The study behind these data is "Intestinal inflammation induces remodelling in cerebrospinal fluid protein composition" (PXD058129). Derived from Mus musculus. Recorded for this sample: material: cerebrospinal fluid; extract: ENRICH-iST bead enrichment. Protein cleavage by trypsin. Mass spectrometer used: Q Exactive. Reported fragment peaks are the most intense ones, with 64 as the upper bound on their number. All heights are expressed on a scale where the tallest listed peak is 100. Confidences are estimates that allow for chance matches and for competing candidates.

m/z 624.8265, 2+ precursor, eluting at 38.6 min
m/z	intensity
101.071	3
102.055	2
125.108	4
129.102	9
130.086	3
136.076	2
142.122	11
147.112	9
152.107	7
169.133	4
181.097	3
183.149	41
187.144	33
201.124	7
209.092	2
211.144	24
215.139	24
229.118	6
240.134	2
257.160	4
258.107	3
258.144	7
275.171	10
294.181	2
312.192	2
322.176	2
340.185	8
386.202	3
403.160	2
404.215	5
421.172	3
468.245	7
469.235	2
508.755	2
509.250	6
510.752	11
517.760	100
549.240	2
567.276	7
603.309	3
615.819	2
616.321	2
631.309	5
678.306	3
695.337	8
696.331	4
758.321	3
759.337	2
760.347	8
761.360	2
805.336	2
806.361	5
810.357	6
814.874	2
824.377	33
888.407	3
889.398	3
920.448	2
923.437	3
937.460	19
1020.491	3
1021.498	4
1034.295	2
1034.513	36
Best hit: LTPLEQYEQK
Estimated confidence: very strong, 99%
Mods: none; Theoretical neutral mass: 1247.6398 Da; Share of listed intensity explained: 81%; Bond coverage: 8 of 9; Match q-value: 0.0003; Source protein: Amyloid beta precursor like protein 1 (Aplp1, Q03157); Position in protein: 544-553; Neutral mass: 1247.638 Da
Fragment ions:
y8^2: 517.760
int PL-CO: 183.149
y8: 1034.513
a2: 187.144
y6: 824.377
int PL: 211.144
b2: 215.139
y7: 937.460
y2: 275.171
y1: 147.112
y1-H2O: 129.102
int PLE: 340.185
int PLEQYE: 760.347
y5: 695.337
y4: 567.276
y2-NH3: 258.144
int PLEQ: 468.245
y8-NH3^2: 509.250
y6-H2O: 806.361
int PLEQY: 631.309
y3: 404.215
y2-H2O: 257.160
y5-NH3: 678.306
y1-NH3: 130.086
y3-H2O: 386.202
int EQY: 421.172
int EQ: 258.107
imm Q: 101.071
int EQY-H2O: 403.160
b3: 312.192
y7^2: 469.235
imm E: 102.055
precursor-H2O^2 iso1: 616.321
precursor-H2O^2: 615.819
b3-H2O: 294.181
y8-H2O^2: 508.755
int PLE-H2O: 322.176
imm Y: 136.076